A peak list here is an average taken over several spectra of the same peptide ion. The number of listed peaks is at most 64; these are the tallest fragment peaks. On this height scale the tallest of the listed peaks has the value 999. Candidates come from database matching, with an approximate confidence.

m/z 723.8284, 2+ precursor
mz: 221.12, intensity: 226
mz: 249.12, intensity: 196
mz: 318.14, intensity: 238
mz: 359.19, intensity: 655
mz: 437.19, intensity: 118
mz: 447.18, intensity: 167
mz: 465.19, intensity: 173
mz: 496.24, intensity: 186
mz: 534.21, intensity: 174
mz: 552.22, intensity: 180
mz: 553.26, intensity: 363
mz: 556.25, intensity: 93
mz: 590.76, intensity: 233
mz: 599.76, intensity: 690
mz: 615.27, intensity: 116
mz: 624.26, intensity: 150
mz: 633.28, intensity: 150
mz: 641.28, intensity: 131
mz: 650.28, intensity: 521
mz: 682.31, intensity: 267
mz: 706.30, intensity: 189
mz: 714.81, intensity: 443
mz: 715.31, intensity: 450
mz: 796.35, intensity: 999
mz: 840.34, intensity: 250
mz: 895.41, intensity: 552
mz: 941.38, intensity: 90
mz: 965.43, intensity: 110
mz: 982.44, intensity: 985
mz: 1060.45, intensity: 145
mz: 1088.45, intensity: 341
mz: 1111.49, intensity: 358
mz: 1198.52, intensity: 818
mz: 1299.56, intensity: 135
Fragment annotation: a(2) 221.12, b(2) 249.12, b(3)-H2O 318.14, y(3) 359.19, a(4) 437.19, b(4)-H2O 447.18, b(4) 465.19, y(4) 496.24, b(5)-H2O 534.21, b(5) 552.22, y(5) 553.26, y(10)^2+ 556.25, y(11)-H2O^2+ 590.76, y(11)^2+ 599.76, b(6)-H2O 633.28, y(12)-H2O^2+ 641.28, y(12)^2+ 650.28, y(6) 682.31, precursor-H2O^2+ 714.81, precursor-H2O^2+ 13C 715.31, y(7) 796.35, y(8) 895.41, y(9)-NH3 965.43, y(9) 982.44, a(10) 1060.45, b(10) 1088.45, y(10) 1111.49, y(11) 1198.52, y(12) 1299.56
Proposed sequence: FTSESVNEGHPDK
Estimated confidence: 99%
Calculated monoisotopic mass: 1445.6423 Da; Share of listed intensity explained: 93%; Backbone bonds with an ion: 10 of 12; Residues whose order the peaks leave open: P11-K13

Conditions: The sample was obtained from Zea mays. For these spectra the fragmentation method was CID.